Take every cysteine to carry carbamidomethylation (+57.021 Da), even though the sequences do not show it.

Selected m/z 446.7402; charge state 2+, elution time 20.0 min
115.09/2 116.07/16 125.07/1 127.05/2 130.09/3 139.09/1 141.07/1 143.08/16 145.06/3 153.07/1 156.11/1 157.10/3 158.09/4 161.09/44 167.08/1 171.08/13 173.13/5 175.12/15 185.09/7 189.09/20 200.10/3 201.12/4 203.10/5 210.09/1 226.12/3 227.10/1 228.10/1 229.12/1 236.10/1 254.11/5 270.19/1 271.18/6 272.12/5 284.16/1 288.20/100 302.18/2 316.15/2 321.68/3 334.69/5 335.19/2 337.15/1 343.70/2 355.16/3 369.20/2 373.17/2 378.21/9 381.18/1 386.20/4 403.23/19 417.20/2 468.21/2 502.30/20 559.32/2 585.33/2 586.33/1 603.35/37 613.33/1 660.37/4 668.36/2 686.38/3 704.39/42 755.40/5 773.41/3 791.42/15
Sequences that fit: {"TTSVTLDR": "55%", "TTSVTDLR": "30%", "TTSTVLDR": "10%"}
The order of two neighbouring residues is in doubt.
Precursor neutral mass: 891.466 Da
Assigned peaks, assuming the first:
ion	m/z
y3	403.23
y1	175.12
y7	791.42
b2-H2O	185.09
b3-H2O	272.12
b2	203.10
y1-NH3	158.09
y3-NH3	386.20
y7-H2O	773.41
y5²⁺	302.18

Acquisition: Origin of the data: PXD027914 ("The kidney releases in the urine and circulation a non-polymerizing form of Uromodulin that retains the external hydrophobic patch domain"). The sample was obtained from Homo sapiens. Recorded for this sample: material: urine; method: Orbitrap Exploris 480, FAIMS 3 compensation voltages, 180 min gradient. Digested with trypsin. Fragmentation method: HCD.